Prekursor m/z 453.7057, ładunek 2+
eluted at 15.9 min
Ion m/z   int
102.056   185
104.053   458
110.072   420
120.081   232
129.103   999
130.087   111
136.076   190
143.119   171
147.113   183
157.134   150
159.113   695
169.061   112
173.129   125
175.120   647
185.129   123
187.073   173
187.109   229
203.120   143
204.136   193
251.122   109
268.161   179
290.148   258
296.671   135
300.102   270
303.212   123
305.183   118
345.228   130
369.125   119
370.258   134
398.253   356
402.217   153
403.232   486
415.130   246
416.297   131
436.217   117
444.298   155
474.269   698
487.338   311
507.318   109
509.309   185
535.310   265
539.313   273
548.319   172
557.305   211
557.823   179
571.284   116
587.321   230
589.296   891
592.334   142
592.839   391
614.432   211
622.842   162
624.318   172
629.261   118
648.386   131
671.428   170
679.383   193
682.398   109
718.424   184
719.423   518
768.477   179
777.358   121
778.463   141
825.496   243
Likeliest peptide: EGMDALDR
Certainty: 0.99
Modified residues: none; Molecular formula: C35H59N11O15S; Mass error: +6.1 ppm; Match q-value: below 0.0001; Organism: Nitratidesulfovibrio vulgaris; Precursor neutral mass: 905.397 Da
What each peak is: 175.120 = y1 | 290.148 = y2 | 403.232 = y3 | 474.269 = y4 | 589.296 = y5 | 777.358 = y7 | 187.073 = b2 | 571.284 = y5-H2O | 169.061 = b2-H2O | 300.102 = b3-H2O | 415.130 = b4-H2O | 102.056 = a1 | 104.053 = M immonium

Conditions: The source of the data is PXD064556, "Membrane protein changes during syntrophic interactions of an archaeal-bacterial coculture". Species listed for the study: Nitratidesulfovibrio vulgaris str. Hildenborough and Methanococcus maripaludis S2. The protease used was trypsin. MS/MS on Orbitrap Exploris 480, fragmentation by HCD.